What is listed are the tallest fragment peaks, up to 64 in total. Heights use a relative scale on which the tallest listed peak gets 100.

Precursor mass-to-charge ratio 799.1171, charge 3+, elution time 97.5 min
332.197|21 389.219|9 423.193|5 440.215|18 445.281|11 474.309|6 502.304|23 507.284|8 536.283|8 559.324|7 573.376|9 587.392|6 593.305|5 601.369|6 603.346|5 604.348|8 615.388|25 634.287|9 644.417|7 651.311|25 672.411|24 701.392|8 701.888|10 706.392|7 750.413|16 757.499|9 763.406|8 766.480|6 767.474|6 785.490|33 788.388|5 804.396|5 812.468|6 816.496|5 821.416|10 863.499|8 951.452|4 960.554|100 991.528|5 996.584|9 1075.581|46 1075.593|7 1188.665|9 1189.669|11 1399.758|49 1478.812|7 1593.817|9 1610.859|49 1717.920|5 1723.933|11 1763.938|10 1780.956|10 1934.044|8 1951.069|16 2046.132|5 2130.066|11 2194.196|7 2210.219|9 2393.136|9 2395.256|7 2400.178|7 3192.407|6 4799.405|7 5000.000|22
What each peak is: 603.35 y(5), 750.41 y(6) +F, 863.50 y(7) +I, 960.55 y(8) +P, 1075.58 y(9) +D, 1188.67 y(10) +I, 1399.76 y(12) +PN, 1610.86 y(14) +PN, 1723.93 y(15) +L, 1780.96 y(16) +G, 1951.07 y(18) +GI, 332.20 b(3) +AIF, 445.28 b(4) +L, 502.30 b(5) +G, 615.39 b(6) +I, 672.41 b(7) +G, 785.49 b(8) +L, 996.58 b(10) +PN, 1593.82 y(14)-17, 1763.94 y(16)-17, 1934.04 y(18)-17, 2046.13 y(19)-18, 2194.20 y(20)-17, 767.47 b(8)-18, 1189.67 b(12)-18, 474.31 a(5), 587.39 a(6), 644.42 a(7), 757.50 a(8), 389.22 int. IFQ, 440.22 int. PNID, 536.28 int. PNPNI, 651.31 int. PNPNID
Peptide call: AIFLGIGLPNPNIDPIFQNLTK (very strong)
PTMs: none; Calculated monoisotopic mass: 2394.3311 Da; Explained intensity: 73%; Cleavages seen: 13 of 21; Observed mass: 2394.329 Da; Order not shown by the fragments: A1-F3, P9-N10, P11-N12, Q18-K22

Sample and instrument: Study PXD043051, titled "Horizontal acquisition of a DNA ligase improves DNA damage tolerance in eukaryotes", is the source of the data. Origin (species): Adineta vaga. Experimental condition: material: whole animal soluble protein extract. Digestion protease: trypsin. Recorded on timsTOF Pro.